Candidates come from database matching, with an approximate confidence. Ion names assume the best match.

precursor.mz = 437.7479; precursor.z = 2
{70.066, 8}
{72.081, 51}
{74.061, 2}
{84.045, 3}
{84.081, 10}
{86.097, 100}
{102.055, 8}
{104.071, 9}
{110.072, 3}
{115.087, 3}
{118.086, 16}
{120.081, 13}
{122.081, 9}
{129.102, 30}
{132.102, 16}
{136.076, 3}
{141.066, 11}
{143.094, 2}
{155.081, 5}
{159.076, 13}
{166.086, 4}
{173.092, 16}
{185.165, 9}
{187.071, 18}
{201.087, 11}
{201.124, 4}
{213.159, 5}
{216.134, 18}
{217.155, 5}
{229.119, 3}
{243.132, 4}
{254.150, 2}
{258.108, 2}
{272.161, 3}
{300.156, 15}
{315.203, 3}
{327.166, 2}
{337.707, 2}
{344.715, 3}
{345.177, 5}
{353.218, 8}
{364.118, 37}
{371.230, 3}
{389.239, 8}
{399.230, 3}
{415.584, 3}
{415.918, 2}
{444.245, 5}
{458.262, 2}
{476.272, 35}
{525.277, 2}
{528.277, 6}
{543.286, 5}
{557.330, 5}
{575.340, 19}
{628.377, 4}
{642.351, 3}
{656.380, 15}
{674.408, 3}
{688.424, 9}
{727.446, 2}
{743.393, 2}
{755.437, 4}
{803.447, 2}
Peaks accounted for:
ion	m/z
y(1)	132.102
y(3)	389.239
y(4)	476.272
y(5)	575.340
y(6)	688.424
y(6)^2+	344.715
y(7)	803.447
b(2)	187.071
b(3)	300.156
b(7)	743.393
y(2)-H2O	243.132
y(3)-H2O	371.230
y(4)-H2O	458.262
y(5)-H2O	557.330
a(2)	159.076
a(3)	272.161
int. LV-CO	185.165
int. DL-CO	201.124
int. LV	213.159
int. SK	216.134
int. DL	229.119
int. VSK	315.203
int. SKE-H2O	327.166
int. SKE	345.177
int. VSKE	444.245
imm(V)	72.081
imm(E-H2O)	84.045
imm(K-NH3)	84.081
imm(L/I)	86.097
imm(E)	102.055
Likeliest peptide: ADLVSKEL
Confidence: secure
Mods: none
Molecular formula: C38H67N9O14
Calculated mass: 873.4807 Da
Precursor error: +0.6 ppm
Matched intensity: 60%
Bond coverage: 6 of 7
Protein's organism: Homo sapiens
Measured neutral mass: 873.481 Da

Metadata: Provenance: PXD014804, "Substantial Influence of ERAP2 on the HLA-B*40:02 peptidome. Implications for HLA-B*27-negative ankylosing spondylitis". The sample under study is from Homo sapiens. Sample conditions: strain: HMy2.C1R transfected with HLA-B*40:02; material: B lymphoblastoid cells; extract: HLA class I-bound peptides (W6/32 immunoaffinity, acid elution). Enzyme: none (no digestion step). Fragmentation by HCD; spectra measured on Q Exactive.